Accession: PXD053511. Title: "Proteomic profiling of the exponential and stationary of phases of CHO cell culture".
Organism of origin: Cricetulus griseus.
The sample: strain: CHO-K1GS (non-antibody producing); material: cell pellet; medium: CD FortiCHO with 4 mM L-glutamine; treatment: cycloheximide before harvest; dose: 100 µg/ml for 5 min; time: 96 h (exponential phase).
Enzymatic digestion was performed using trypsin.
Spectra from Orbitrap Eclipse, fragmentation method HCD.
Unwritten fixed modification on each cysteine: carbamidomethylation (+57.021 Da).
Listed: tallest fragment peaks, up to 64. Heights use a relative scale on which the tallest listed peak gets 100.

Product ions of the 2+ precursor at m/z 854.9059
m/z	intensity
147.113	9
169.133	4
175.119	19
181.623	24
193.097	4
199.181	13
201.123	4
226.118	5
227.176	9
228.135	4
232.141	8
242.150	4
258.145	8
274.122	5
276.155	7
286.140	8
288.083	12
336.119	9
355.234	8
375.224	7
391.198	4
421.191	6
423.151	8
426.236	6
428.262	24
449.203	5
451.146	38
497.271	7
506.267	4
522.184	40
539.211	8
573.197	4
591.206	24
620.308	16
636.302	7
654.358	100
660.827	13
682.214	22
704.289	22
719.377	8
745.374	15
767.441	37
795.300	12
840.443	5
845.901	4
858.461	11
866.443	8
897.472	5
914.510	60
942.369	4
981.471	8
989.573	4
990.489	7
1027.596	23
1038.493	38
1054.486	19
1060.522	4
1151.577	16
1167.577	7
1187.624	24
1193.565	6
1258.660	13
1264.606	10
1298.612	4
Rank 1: [Formyl]-SGDYACIFLPEPVGR
Match confidence: leaning, 80%
Other candidates: S[Formyl]GDYACIFLPEPVGR, doubtful, 10%
Positional isomers that this scan does not fully resolve.
Precursor neutral mass: 1707.797 Da
Annotation, taking the likeliest candidate:
| m/z | ion |
|---|---|
| 175.119 | y1 |
| 232.141 | y2 |
| 428.262 | y4 |
| 654.358 | y6 |
| 767.441 | y7 |
| 914.510 | y8 |
| 1027.596 | y9 |
| 1187.624 | y10 |
| 1258.660 | y11 |
| 288.083 | b3 |
| 451.146 | b4 |
| 522.184 | b5 |
| 682.214 | b6 |
| 795.300 | b7 |
| 942.369 | b8 |
| 423.151 | a4 |
| 845.901 | prec-H2O^2 |
| 274.122 | internal CI |
| 336.119 | internal GDY |
| 421.191 | internal CIF |